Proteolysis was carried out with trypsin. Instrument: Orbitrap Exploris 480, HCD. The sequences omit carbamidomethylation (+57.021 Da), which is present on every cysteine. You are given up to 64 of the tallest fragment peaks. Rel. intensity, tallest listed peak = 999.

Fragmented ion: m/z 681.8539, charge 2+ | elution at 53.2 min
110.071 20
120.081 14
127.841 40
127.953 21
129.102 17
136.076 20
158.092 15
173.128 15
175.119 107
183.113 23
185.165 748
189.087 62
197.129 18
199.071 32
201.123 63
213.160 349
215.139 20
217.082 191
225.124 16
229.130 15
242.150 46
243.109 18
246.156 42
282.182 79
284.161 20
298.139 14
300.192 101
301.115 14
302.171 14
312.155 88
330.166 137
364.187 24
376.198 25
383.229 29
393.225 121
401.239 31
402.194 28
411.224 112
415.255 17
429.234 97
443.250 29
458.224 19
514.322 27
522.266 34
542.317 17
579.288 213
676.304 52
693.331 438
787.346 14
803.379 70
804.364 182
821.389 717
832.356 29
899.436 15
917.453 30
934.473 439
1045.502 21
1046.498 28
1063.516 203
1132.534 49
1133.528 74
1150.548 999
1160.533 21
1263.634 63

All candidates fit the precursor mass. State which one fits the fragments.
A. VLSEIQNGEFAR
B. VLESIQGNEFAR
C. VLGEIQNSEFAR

VLSEIQNGEFAR, candidate A.

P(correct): 99%
Annotated peaks:
120.081: imm F
158.092: y(1)-NH3
173.128: int(LS-CO)
175.119: y(1)
183.113: int(LS-H2O)
185.165: a(2)
189.087: int(SE-CO)
199.071: int(SE-H2O)
201.123: int(LS)
213.160: b(2)
217.082: int(SE)
229.130: y(2)-NH3
242.150: int(IQ)
243.109: int(QN)
246.156: y(2)
282.182: b(3)-H2O
300.192: b(3)
301.115: int(NGE)
312.155: int(LSE-H2O)
330.166: int(LSE)
376.198: y(3)-NH3
393.225: y(3)
401.239: a(4)
402.194: y(7)-H2O++
411.224: b(4)-H2O
429.234: b(4)
443.250: int(LSEI)
458.224: int(SEIQ)
514.322: a(5)
522.266: y(4)
542.317: b(5)
579.288: y(5)
676.304: y(6)-NH3
693.331: y(6)
803.379: y(7)-H2O
804.364: y(7)-NH3
821.389: y(7)
917.453: y(8)-NH3
934.473: y(8)
1045.502: y(9)-H2O
1046.498: y(9)-NH3
1063.516: y(9)
1132.534: y(10)-H2O
1133.528: y(10)-NH3
1150.548: y(10)
1263.634: y(11)